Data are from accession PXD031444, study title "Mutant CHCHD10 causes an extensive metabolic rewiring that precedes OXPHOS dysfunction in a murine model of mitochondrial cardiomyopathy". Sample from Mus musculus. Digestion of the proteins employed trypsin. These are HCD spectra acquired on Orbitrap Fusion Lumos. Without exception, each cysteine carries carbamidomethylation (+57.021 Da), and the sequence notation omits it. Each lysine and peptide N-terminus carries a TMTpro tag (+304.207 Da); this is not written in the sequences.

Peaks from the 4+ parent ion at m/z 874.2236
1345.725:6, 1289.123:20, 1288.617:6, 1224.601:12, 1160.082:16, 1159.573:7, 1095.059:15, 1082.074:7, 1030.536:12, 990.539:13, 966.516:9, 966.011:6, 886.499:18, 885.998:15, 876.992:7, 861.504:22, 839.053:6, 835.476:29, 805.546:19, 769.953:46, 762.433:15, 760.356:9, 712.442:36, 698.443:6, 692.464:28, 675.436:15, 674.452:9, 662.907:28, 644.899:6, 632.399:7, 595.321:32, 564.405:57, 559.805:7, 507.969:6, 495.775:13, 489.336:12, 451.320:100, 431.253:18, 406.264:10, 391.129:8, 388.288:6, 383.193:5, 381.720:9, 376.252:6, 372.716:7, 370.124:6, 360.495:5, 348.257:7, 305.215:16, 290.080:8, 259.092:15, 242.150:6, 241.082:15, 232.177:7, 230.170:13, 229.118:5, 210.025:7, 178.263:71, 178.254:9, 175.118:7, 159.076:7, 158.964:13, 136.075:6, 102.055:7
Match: AITSNTKVDMTCEEEEELLQLK, 99%
Molecular formula: C131[13C]21H256N30[15N]6O51S2
Matched intensity: 59%
Bond coverage: 16 of 21
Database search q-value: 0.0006
Source protein: Peptidyl-prolyl cis-trans isomerase FKBP8 (Fkbp8, O35465)
Protein positions: 240-261
Taxon: Mus musculus
Annotated peaks:
102.055 → immonium E
241.082 → internal-EE-H2O
242.150 → internal-LQ
259.092 → internal-EE
290.080 → internal-CE
305.215 → whole tag
348.257 → a1
376.252 → b1
391.129 → internal-TCE
451.320 → y1
489.336 → b2
564.405 → y2
662.907 → b7²⁺
674.452 → y3-H2O
675.436 → y3-NH3
692.464 → y3
712.442 → b8²⁺
769.953 → b9²⁺
805.546 → y4
835.476 → b10²⁺
876.992 → b11-H2O²⁺
885.998 → b11²⁺
886.499 → b11²⁺+i
966.011 → b12²⁺
966.516 → b12²⁺+i
1030.536 → b13²⁺
1095.059 → b14²⁺
1159.573 → b15²⁺
1160.082 → b15²⁺+i
1288.617 → b17²⁺